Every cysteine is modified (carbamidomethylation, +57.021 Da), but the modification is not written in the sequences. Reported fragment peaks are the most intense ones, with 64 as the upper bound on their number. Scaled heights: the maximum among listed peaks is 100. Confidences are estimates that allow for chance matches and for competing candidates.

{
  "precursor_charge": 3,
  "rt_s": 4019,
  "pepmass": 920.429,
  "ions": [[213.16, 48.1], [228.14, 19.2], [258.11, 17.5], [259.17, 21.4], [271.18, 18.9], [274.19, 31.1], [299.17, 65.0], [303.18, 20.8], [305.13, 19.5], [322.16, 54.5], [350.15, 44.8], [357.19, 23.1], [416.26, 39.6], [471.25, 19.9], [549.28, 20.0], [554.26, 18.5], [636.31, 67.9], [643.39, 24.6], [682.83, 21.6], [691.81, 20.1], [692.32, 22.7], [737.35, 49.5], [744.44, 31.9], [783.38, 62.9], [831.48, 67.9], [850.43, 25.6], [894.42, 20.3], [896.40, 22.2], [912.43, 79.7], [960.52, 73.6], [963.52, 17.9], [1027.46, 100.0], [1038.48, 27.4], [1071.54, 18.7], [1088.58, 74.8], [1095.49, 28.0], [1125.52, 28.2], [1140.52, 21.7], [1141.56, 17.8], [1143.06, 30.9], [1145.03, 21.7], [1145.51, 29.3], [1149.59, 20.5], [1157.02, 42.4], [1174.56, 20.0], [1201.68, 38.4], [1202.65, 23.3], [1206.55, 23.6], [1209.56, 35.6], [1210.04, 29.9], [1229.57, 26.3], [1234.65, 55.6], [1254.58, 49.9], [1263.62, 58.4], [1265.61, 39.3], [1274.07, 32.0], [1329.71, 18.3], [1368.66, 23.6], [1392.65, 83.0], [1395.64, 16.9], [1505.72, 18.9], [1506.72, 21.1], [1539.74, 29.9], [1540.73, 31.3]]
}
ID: VLEEVDTDRDGYINLDEFSTLCR
Conf.: high, 99%
Modifications: only the fixed ones | Matched intensity: 30% | Bonds covered: 12 of 22 | From protein: Probable calcium-binding protein CML27 (CML27, Q9LE22) | Residues whose order the peaks leave open: V1-L2, D6-G11, Y12-I13, T20-R23
Fragment ions: 213.16 is b2, 471.25 is b4, 549.28 is y4, 636.31 is y5, 783.38 is y6, 894.42 is y7-H2O, 912.43 is y7, 1027.46 is y8, 1095.49 is y18++, 1140.52 is y9, 1145.03 is y19++, 1209.56 is y20++, 1229.57 is b11, 1254.58 is y10, 1274.07 is y21++, 1505.72 is b13, 1506.72 is b13 13C

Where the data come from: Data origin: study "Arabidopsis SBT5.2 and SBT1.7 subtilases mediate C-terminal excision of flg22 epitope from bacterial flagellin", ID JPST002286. Apoplastic fluid or o-chlorophenol-extracted culture medium proteins (or gel pieces) reduced with TCEP, alkylated, Lys-C/trypsin digested, C18 desalted; flagellin digests extracted without trypsin. Nano-LC C18, Q Exactive DDA, HCD top10. Sample details: organism: Arabidopsis thaliana; strain: Columbia; material: submerged culture medium; genotype: wild type; medium: B5 liquid medium with 1% sucrose; extract: Lys-C/trypsin digest. Proteolysis: trypsin. The spectra come from Q Exactive, and fragmentation was by HCD.